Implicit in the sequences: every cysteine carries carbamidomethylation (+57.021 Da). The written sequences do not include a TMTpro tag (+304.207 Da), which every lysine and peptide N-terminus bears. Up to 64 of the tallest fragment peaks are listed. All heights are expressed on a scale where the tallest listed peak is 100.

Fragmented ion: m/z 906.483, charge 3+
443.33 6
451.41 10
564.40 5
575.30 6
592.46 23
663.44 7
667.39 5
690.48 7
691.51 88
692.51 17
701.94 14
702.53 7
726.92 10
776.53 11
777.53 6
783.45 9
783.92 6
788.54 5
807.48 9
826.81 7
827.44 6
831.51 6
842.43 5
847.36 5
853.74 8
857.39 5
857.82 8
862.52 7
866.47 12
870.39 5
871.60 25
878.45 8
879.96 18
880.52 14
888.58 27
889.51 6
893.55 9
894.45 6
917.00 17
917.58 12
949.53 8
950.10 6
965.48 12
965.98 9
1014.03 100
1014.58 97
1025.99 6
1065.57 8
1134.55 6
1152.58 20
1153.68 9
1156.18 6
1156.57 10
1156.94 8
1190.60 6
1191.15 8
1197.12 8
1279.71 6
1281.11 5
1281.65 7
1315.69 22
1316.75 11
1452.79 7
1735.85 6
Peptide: SSLVPPPPWHYSGDLLTVEYR
Posterior probability: 0.99
Other candidates: none
Formula: C121[13C]7H190N28[15N]2O35 | Calculated monoisotopic mass: 2716.4185 Da | Bonds covered: 12 of 20 | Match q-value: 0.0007 | Protein's organism: Streptomyces formicae | Precursor neutral mass: 2716.427 Da | Order not fixed by the main ion series: S1-L3, P8-W9, G13-D14, T17-E19, Y20-R21
Peak assignments: {"y17++": 1014.03, "b4": 691.51, "b3": 592.46, "y11": 1315.69, "y10": 1152.58, "y15++": 917.00, "b4 M+1": 692.51, "b10++": 701.94, "y16++": 965.48, "y11 M+1": 1316.75, "y12++": 726.92, "a2": 451.41, "y7": 893.55, "y10 M+1": 1153.68, "b11++": 783.45, "y9": 1065.57, "a4": 663.44, "y12": 1452.79, "y14": 1735.85, "b12++": 827.44, "y7 M+1": 894.45, "b16++": 1025.99, "b19++": 1190.60, "b5": 788.54, "y5": 667.39, "a3": 564.40}

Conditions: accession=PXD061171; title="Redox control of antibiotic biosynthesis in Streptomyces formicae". Biological source: Streptomyces formicae. Recorded for this sample: material: whole-cell biomass; medium: SFM agar; time: 5 days growth. The proteins were cleaved with trypsin. How were the spectra acquired? On Orbitrap Eclipse, using CID. Fragments were measured at unit resolution, so match them within 0.5 m/z.